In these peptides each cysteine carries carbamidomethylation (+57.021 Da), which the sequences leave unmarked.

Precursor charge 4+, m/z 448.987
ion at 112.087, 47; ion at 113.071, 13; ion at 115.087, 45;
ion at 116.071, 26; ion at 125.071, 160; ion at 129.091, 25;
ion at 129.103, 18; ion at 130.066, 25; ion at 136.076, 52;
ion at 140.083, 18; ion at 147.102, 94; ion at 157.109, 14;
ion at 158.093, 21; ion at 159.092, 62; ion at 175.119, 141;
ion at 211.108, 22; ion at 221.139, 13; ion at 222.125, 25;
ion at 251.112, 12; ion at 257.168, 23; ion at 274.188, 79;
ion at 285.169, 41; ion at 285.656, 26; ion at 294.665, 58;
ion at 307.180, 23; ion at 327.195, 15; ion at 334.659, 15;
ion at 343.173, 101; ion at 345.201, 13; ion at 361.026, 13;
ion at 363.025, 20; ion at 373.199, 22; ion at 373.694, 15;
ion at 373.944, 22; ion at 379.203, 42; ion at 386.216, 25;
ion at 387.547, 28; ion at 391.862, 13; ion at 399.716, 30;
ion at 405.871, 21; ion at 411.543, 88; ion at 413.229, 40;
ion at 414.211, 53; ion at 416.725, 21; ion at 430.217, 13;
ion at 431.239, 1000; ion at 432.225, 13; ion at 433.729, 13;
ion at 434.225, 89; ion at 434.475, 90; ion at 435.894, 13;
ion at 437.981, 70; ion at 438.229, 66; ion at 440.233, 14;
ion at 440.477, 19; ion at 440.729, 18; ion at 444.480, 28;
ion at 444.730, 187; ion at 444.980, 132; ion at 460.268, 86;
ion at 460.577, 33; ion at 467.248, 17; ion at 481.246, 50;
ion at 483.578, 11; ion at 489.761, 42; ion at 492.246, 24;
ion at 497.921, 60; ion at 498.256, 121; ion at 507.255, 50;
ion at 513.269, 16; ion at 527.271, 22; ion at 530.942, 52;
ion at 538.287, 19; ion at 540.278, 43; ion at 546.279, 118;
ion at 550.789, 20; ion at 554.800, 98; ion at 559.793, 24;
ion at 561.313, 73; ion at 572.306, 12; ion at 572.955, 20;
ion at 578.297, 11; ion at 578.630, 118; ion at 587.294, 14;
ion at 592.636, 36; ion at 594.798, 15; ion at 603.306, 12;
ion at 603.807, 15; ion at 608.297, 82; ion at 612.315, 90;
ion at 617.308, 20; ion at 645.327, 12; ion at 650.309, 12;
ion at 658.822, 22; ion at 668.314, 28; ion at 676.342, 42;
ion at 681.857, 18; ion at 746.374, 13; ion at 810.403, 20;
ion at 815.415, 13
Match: RGAERDLYRDTWVR [very high, 99%]
Modified residues: none | Formula: C77H121N27O23 | Calculated monoisotopic mass: 1791.9129 Da | Share of listed intensity explained: 46% | Bonds covered: 13 of 13 | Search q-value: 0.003 | Protein match: Mitochondrial fission process protein 1 (MTFP1, Q9UDX5) | Species: Homo sapiens | Residues the ladder does not order: none
Interpreted peaks:
112.087 immonium R-NH3
136.076 immonium Y
157.109 y1-H2O+
158.093 y1-NH3+
159.092 immonium W
175.119 y1+
222.125 y3-NH3++
257.168 a3+
274.188 y2+
285.169 b3+
285.656 b5++
334.659 b6-NH3++
343.173 b6++
373.199 b9+++
386.216 a4+
399.716 b7++
411.543 b10+++
414.211 b4+
416.725 y6++
444.480 precursor-H2O++++
444.730 precursor-NH3++++
444.980 precursor-NH3++++ M+1
460.268 y3+
460.577 y10+++
481.246 b8++
498.256 y7++
507.255 b12+++
527.271 y12+++
540.278 b13+++
546.279 y13+++
550.789 b9-NH3++
554.800 y8++
561.313 y4+
603.306 y9-H2O++
603.807 y9-H2O++ M+1
608.297 b10-NH3++
612.315 y9++
658.822 b11-NH3++
668.314 b6-NH3+
676.342 y5+
681.857 y10-NH3++
746.374 y11-NH3++
810.403 y13-NH3++
815.415 y6-NH3+

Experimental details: Sample from Homo sapiens. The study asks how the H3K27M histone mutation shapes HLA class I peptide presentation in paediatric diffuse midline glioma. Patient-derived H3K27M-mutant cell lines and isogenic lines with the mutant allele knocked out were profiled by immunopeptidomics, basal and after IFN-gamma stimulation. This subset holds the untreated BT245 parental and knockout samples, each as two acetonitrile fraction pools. Sample conditions: strain: BT245; material: cells; genotype: H3K27M mutant (parental); health: diffuse midline glioma, H3K27-altered; treatment: untreated; medium: tumour stem medium; extract: HLA class I immunoprecipitation (W6/32). Enzyme field: none; sample not digested. Precursors were fragmented using HCD; instrument: Orbitrap Exploris 480.